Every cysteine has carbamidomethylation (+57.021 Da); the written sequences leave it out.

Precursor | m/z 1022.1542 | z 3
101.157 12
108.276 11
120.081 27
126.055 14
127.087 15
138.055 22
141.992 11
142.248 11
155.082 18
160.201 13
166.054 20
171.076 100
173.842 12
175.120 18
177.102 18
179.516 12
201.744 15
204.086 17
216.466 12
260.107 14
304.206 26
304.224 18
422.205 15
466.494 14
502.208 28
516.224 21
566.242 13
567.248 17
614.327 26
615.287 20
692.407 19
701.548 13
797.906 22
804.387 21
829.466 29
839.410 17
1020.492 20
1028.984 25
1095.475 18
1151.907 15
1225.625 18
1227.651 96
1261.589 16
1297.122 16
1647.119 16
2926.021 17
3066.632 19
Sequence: GFP[+15.9949]GPPGPDGLP[+15.9949]GSM[+15.9949]GPP[+15.9949]GTPSVDHGFLVTR [0.20]; else GFP[+15.9949]GPPGPDGLP[+15.9949]GSMGP[+15.9949]P[+15.9949]GTPSVDHGFLVTR [0.10]
Too few site-determining ions to place the modification firmly.
Measured neutral mass: 3063.441 Da
Fragment annotation under the best match:
120.081: imm F
175.120: y1
177.102: a2
422.205: internal P[+15.9949]GPPG
614.327: y11^2+
692.407: y6
829.466: y7
1028.984: y20^2+
1227.651: y11
1297.122: y26^2+

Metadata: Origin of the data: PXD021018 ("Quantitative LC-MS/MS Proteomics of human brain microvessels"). This one is from Homo sapiens. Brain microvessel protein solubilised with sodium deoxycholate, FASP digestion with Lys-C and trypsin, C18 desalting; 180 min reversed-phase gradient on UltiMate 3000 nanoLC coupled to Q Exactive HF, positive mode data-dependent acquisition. Sample conditions: material: brain microvessels; extract: tryptic peptides (FASP). Digestion was done with trypsin. Acquired on Q Exactive HF with HCD.